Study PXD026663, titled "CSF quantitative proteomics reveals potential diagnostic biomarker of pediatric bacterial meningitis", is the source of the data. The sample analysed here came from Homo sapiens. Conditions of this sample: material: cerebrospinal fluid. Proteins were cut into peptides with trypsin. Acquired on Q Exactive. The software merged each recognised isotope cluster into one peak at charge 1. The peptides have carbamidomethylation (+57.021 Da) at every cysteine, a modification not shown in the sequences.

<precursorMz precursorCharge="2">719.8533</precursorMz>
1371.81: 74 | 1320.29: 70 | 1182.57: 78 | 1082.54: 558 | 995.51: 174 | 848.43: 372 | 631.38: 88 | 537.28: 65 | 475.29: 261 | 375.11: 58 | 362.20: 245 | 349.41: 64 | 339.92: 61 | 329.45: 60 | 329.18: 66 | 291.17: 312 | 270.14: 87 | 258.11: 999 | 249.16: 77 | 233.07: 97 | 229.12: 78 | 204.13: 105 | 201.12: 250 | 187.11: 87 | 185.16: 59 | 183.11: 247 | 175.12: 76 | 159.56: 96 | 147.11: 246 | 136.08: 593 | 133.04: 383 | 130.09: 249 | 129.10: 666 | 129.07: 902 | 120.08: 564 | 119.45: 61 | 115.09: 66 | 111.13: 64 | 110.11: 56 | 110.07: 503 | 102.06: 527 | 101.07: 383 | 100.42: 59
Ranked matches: {"GAEVSFGCGVLASGK": "99%"}
Modifications: only the fixed ones; Elemental formula: C61H99N17O21S; Error: -0.1 ppm; Matched intensity: 74%; Backbone bonds with an ion: 11 of 14; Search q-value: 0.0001; From protein: Reelin (RELN, P78509); Location: 731-745; Measured neutral mass: 1437.692 Da; Order taken from the database: G1-A2, G7-C8, G9-V10
What each peak is: 101.07 a2; 102.06 imm(E); 120.08 imm(F); 129.07 b2; 129.10 y1-H2O; 130.09 y1-NH3; 133.04 imm(C(cam)); 147.11 y1; 187.11 y2-NH3; 201.12 int(EV-CO); 204.13 y2; 229.12 int(EV); 258.11 b3; 291.17 y3; 329.18 int(LASG); 362.20 y4; 475.29 y5; 631.38 y7; 848.43 y9; 995.51 y10; 1082.54 y11